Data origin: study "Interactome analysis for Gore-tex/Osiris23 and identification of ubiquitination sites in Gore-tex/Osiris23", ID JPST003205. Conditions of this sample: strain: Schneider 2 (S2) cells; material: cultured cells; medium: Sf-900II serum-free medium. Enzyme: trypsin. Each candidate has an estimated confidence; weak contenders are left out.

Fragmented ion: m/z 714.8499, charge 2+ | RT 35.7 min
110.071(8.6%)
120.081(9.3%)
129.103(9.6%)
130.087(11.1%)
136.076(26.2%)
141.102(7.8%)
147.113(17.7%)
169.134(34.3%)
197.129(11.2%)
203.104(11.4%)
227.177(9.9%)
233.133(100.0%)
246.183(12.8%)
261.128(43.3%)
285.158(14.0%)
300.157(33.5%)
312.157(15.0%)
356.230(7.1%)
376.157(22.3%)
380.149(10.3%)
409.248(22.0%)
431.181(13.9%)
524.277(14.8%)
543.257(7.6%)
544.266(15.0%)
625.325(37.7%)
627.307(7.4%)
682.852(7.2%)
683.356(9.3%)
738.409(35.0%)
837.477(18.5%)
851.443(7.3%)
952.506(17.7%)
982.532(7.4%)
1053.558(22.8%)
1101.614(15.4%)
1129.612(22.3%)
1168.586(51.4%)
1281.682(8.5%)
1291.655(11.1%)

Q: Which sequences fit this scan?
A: M(ox)LDTDVITDYVK (99%)

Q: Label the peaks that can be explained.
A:
129.103	y1-H2O
130.087	y1-NH3
136.076	Imm-Y
147.113	y1
197.129	b2-CH4SO
233.133	a2
246.183	y2
261.128	b2
312.157	b3-CH4SO
376.157	b3
380.149	TDY internal
409.248	y3
431.181	DTDV internal
524.277	y4
625.325	y5
627.307	b6-CH4SO
682.852	p-CH4SO^2
683.356	p-CH4SO^2 M+1
738.409	y6
837.477	y7
952.506	y8
1053.558	y9
1168.586	y10

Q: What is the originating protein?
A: Proteasome subunit alpha type-7-1 (Prosalpha4, P22769), residues 221 to 232.

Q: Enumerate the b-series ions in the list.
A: b2 and b3.